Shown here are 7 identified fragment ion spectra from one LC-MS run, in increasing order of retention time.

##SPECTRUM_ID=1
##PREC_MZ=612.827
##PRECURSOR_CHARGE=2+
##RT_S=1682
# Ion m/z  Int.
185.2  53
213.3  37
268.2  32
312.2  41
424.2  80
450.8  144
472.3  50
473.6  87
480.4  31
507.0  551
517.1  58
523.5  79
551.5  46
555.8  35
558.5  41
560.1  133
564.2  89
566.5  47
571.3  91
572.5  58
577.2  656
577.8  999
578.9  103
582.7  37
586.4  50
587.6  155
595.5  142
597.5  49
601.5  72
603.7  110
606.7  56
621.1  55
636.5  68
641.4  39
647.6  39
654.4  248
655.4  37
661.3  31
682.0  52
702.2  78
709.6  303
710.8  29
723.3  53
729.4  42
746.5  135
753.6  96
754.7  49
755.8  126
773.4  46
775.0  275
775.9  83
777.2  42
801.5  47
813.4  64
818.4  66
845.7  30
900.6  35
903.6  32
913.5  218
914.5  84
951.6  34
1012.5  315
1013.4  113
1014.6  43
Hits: {"VIVC(cam)VMVNYK": "99%"}
Fragment matches:
  424.2 y(3)
  523.5 y(4)
  654.4 y(5)
  753.6 y(6)
  913.5 y(7)
  1012.5 y(8)
  507.0 y(8)++
  213.3 b(2)
  312.2 b(3)
  472.3 b(4)
  571.3 b(5)
  801.5 b(7)
  185.2 a(2)
  603.7 parent-H2O++
  655.4 y(5) isotope
  754.7 y(6) isotope
  914.5 y(7) isotope
  1013.4 y(8) isotope

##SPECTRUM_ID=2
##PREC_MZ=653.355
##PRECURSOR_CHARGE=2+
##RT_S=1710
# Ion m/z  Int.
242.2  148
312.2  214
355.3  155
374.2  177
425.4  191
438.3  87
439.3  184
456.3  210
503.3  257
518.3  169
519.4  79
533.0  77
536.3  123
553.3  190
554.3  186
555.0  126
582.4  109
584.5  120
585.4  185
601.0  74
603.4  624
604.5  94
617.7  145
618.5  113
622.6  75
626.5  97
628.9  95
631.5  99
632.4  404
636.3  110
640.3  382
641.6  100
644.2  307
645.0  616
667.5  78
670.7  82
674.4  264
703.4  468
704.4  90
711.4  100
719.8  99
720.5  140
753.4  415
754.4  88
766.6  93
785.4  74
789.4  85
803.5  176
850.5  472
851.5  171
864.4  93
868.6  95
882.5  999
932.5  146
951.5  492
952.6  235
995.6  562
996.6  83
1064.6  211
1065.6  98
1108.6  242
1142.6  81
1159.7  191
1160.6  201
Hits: {"AAVITFAEENIK": "99%"}
Fragment matches:
  374.2 y(3)
  503.3 y(4)
  632.4 y(5)
  703.4 y(6)
  850.5 y(7)
  951.5 y(8)
  1064.6 y(9)
  533.0 y(9)++
  582.4 y(10)++
  242.2 b(3)
  355.3 b(4)
  456.3 b(5)
  603.4 b(6)
  674.4 b(7)
  803.5 b(8)
  932.5 b(9)
  1159.7 b(11)
  438.3 b(5)-H2O
  585.4 b(6)-H2O
  785.4 b(8)-H2O
  1142.6 b(11)-NH3
  644.2 parent-H2O++
  604.5 b(6) isotope
  704.4 y(6) isotope
  851.5 y(7) isotope
  952.6 y(8) isotope
  1065.6 y(9) isotope

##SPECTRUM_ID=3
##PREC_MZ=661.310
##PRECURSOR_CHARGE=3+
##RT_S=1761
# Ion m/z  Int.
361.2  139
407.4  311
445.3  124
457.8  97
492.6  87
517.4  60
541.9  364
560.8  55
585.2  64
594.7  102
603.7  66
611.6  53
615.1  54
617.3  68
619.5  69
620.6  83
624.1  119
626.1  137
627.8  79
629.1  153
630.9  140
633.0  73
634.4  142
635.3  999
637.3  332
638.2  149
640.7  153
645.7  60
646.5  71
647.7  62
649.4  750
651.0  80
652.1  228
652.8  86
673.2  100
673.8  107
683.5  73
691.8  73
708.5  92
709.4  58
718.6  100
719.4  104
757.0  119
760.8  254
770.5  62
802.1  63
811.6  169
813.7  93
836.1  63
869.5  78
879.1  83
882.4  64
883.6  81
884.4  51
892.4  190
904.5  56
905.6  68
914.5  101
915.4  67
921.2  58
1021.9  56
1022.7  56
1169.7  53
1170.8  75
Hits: {"VTEIDC(cam)PVSVSSAFEGER": "90%"}
Fragment matches:
  361.2 y(3)
  637.3 y(5)
  708.5 y(6)
  882.4 y(8)
  633.0 y(12)++
  770.5 y(14)++
  914.5 b(8)
  594.7 b(11)++
  673.2 b(13)++
  811.6 b(15)++
  904.5 b(17)++
  624.1 y(12)-H2O++
  541.9 b(10)-H2O++
  1169.7 b(11)-H2O
  629.1 b(12)-H2O++
  638.2 y(5) isotope
  915.4 b(8) isotope

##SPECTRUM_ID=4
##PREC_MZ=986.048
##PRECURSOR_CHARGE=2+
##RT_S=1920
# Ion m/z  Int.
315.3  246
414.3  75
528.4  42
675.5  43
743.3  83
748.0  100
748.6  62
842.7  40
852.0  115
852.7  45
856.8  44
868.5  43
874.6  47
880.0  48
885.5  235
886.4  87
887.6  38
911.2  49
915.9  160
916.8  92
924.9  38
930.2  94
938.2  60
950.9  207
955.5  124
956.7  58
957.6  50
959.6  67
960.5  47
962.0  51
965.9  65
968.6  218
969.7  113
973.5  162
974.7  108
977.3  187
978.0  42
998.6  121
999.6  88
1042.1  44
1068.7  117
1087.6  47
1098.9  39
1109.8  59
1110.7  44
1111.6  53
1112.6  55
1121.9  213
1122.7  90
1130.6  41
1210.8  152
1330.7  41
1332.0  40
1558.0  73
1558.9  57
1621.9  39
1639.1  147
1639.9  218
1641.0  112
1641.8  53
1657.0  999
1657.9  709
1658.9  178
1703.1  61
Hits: {"IFATVGTALVLNENNVPAK": "90%"}
Fragment matches:
  315.3 y(3)
  414.3 y(4)
  528.4 y(5)
  885.5 y(8)
  998.6 y(9)
  1210.8 y(11)
  874.6 b(9)
  1558.0 b(15)
  1657.0 b(16)
  868.5 y(8)-NH3
  1621.9 y(16)-H2O
  1068.7 b(11)-H2O
  1639.9 y(16) or b(16)-NH3
  977.3 parent-H2O++
  886.4 y(8) isotope
  999.6 y(9) isotope
  1558.9 b(15) isotope
  1657.9 b(16) isotope

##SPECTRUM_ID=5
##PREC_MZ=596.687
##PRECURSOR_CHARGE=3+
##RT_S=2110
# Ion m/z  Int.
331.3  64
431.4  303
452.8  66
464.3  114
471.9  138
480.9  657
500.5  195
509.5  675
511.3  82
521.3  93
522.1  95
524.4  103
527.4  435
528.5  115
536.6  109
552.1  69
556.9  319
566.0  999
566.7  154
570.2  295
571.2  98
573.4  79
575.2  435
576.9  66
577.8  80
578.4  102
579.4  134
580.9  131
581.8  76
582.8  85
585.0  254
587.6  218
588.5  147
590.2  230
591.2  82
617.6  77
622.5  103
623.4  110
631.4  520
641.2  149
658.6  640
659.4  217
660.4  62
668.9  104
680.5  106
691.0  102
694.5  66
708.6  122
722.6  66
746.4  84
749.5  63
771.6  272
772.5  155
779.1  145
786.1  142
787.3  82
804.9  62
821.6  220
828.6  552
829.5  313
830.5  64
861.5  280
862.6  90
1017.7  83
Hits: {"AHITLPIDVGIMPVLAK": "99%"}
Fragment matches:
  331.3 y(3)
  527.4 y(5)
  658.6 y(6)
  771.6 y(7)
  828.6 y(8)
  464.3 y(9)++
  522.1 y(10)++
  578.4 y(11)++
  861.5 b(8)
  431.4 b(8)++
  480.9 b(9)++
  1017.7 b(10)
  509.5 b(10)++
  566.0 b(11)++
  631.4 b(12)++
  786.1 b(15)++
  821.6 b(16)++
  471.9 b(9)-H2O++
  500.5 b(10)-H2O++
  556.9 b(11)-H2O++
  622.5 b(12)-H2O++
  528.5 y(5) isotope
  659.4 y(6) isotope
  772.5 y(7) isotope
  829.5 y(8) isotope
  862.6 b(8) isotope

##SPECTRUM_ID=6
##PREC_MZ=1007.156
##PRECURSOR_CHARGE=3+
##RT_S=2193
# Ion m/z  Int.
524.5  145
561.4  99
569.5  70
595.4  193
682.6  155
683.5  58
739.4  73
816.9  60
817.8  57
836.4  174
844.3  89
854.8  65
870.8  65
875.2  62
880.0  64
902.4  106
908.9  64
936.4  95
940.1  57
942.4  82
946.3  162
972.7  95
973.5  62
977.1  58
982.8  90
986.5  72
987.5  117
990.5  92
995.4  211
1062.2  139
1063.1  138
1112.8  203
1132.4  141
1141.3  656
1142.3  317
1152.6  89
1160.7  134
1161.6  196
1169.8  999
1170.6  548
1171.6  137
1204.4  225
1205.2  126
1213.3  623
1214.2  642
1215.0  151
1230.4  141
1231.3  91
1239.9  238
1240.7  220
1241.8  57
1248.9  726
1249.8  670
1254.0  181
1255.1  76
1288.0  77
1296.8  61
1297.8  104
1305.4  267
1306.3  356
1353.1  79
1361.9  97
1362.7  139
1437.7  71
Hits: {"ALILLASGGTC(cam)NTDNPIMHC(cam)YGVDWLK": "99%"}
Fragment matches:
  561.4 y(4)
  816.9 y(13)++
  1112.8 y(18)++
  1141.3 y(19)++
  1169.8 y(20)++
  1213.3 y(21)++
  1248.9 y(22)++
  1305.4 y(23)++
  870.8 y(23)+++
  1361.9 y(24)++
  524.5 b(5)
  595.4 b(6)
  682.6 b(7)
  739.4 b(8)
  990.5 b(19)++
  1230.4 b(23)++
  1288.0 b(24)++
  1160.7 y(20)-H2O++ or y(9)-NH3
  683.5 b(7) isotope

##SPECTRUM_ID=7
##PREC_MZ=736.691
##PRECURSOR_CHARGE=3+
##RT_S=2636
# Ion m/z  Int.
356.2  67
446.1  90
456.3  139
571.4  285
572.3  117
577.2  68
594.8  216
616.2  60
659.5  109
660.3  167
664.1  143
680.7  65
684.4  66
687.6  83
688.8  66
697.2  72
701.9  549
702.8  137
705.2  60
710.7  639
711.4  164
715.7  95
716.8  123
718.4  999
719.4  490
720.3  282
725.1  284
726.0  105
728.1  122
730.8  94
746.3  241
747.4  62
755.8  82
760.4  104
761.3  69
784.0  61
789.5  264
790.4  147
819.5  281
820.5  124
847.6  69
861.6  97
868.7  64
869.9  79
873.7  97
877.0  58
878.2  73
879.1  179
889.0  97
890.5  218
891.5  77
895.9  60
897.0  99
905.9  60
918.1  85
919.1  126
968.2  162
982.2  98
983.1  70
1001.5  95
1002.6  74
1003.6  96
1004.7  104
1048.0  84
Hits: {"GQAVC(cam)MILQDAMTAFDPLAR": "90%"}
Fragment matches:
  456.3 y(4)
  571.4 y(5)
  718.4 y(6)
  789.5 y(7)
  890.5 y(8)
  725.1 y(13)++
  356.2 b(4)
  760.4 b(7)
  1001.5 b(9)
  710.7 b(13)++
  819.5 b(15)++
  877.0 b(16)++
  982.2 b(18)++
  730.8 parent-H2O+++
  572.3 y(5) isotope
  719.4 y(6) isotope
  790.4 y(7) isotope
  891.5 y(8) isotope
  1002.6 b(9) isotope

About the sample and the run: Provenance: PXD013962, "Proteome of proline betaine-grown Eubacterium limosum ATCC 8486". Species of origin: Eubacterium limosum. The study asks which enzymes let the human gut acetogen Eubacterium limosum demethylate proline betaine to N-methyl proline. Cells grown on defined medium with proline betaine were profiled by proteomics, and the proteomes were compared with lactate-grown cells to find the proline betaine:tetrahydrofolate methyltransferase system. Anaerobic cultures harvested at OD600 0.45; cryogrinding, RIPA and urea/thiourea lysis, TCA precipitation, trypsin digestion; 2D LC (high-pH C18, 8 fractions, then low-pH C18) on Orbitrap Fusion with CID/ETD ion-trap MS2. The sample: strain: ATCC 8486; material: cells; medium: defined medium with 50 mM proline betaine; treatment: growth substrate proline betaine. The protease used was trypsin. Spectrometer: Orbitrap Fusion. Fragment m/z values are accurate only to about 0.5.